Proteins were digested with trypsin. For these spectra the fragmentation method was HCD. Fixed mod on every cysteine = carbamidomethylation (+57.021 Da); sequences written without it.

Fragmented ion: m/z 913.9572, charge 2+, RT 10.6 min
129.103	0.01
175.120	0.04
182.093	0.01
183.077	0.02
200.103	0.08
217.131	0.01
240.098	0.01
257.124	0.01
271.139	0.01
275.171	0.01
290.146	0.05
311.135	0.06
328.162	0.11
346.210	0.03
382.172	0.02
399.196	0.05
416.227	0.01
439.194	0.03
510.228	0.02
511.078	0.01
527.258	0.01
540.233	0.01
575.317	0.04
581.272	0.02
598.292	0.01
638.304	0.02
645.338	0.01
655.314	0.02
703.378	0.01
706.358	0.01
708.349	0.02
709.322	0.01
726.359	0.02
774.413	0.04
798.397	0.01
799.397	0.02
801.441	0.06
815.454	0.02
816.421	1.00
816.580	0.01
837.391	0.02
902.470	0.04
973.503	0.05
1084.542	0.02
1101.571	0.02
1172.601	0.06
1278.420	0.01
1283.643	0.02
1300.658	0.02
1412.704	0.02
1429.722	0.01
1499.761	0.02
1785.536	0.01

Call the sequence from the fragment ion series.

Precursor (2+) at m/z 913.9572: neutral mass 1825.900 Da.

y series from the C-terminal end, starting value H2O + H+ (19.018):
y2 275.171: +256.153 = a gap (could be K + Q, in either order)
y3 346.210: +71.039 = A
y5 575.317: +229.107 = a gap (could be Q + T, in either order)
y6 703.378: +128.061 = Q
y7 774.413: +71.035 = A
y8 902.470: +128.057 = Q
y9 973.503: +71.033 = A
y10 1101.571: +128.068 = Q
y11 1172.601: +71.030 = A
y12 1300.658: +128.057 = Q
y14 1499.761: +199.103 = a gap (could be A + Q, in either order)
End of the y ladder to MH+: 327.15 = a stretch of undetermined residues

In the b series, reading runs from the N-terminus and begins at a proton (1.007):
b2 200.103: +199.096 = a gap (could be A + Q, in either order)
b3 328.162: +128.059 = Q
b4 399.196: +71.034 = A
b5 527.258: +128.062 = Q
b6 655.314: +128.056 = Q
b7 726.359: +71.045 = A

Sequence with mass gaps: {199.096}QAQQAQAQAQ{229.107}A{256.153}.

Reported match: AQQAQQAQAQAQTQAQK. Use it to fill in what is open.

199.096 Da is AQ, whose residues add up to 199.096.
229.107 Da is TQ, whose residues add up to 229.106.
256.153 Da is QK, whose residues add up to 256.154.
Total: 1825.903 Da calculated, 1825.900 Da from the precursor.

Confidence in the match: 99%
Explained peaks: b3 328.162, b2 200.103, y11 1172.601, b3-NH3 311.135, y9 973.503, b4 399.196, y7 774.413, y8 902.470, y5 575.317, y3 346.210, y12-NH3 1283.643, y12 1300.658, y10 1101.571, b2-NH3 183.077, b4-NH3 382.172, y14 1499.761, b5-NH3 510.228, y10-NH3 1084.542, b6 655.314, b7 726.359, b7-H2O 708.349, b8-NH3 837.391, y13-NH3(2+) 706.358, b5 527.258, y6 703.378, y2 275.171, b7-NH3 709.322, b2-H2O 182.093, int AQA 271.139, y1-H2O 129.103